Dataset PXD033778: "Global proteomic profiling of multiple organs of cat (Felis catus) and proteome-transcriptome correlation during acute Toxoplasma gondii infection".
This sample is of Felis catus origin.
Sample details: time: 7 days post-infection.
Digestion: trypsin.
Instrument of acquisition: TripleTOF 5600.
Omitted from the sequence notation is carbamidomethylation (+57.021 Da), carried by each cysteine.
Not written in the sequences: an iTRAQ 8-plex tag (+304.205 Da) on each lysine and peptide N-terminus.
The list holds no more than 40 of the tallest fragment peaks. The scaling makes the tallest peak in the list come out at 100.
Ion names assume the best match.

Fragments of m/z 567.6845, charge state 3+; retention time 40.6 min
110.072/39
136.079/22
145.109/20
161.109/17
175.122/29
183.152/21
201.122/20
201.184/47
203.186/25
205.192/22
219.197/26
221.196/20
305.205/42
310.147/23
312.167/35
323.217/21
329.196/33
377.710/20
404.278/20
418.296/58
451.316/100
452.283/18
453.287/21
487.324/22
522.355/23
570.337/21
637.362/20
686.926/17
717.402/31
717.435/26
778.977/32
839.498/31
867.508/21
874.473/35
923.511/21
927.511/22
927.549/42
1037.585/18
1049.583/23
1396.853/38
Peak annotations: 175.122 y1, 329.196 y3, 570.337 y5, 717.402 y6, 927.549 y8, 418.296 b1, 686.926 b9^2, 312.167 y3-17, 487.324 b2-18
Peptide candidates:
  LSLRPIFLQPGR (high, 99%)
Modified residues: only the fixed ones | Elemental formula: C72[13C]7H133N22[15N]O18 | Share of listed intensity explained: 25% | Bond coverage: 6 of 11 | Organism: Felis catus | Residues the ladder does not order: S2-R4, P5-I6, L8-Q9, P10-G11